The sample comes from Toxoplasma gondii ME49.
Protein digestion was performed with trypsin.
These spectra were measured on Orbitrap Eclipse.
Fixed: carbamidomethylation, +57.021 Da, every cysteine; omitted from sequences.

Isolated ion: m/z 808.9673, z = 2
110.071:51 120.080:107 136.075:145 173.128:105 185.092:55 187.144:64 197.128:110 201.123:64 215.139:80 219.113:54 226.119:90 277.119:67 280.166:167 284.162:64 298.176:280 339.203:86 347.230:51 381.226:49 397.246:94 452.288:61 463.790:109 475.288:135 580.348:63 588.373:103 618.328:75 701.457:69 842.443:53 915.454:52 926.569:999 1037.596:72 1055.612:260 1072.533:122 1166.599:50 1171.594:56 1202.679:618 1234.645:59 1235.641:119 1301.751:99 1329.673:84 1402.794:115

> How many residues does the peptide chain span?
It contains 14 residues.

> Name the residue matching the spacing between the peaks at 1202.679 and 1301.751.
The match is valine (V): gap 99.072, residue mass 99.068.

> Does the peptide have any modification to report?
None.

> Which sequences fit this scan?
ITTVFEPQLIQSLK
Est. probability: 0.99

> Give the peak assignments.
120.080: imm. F, 173.128: internal TV-CO, 187.144: a2, 197.128: b2-H2O, 201.123: internal TV, 215.139: b2, 226.119: internal PQ, 277.119: internal FE, 298.176: b3-H2O, 339.203: internal PQL, 347.230: y3, 397.246: b4-H2O, 452.288: internal PQLI, 463.790: y8^2, 475.288: y4, 580.348: internal PQLIQ, 588.373: y5, 701.457: y6, 926.569: y8, 1037.596: y9-H2O, 1055.612: y9, 1202.679: y10, 1301.751: y11, 1402.794: y12

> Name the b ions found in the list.
b2.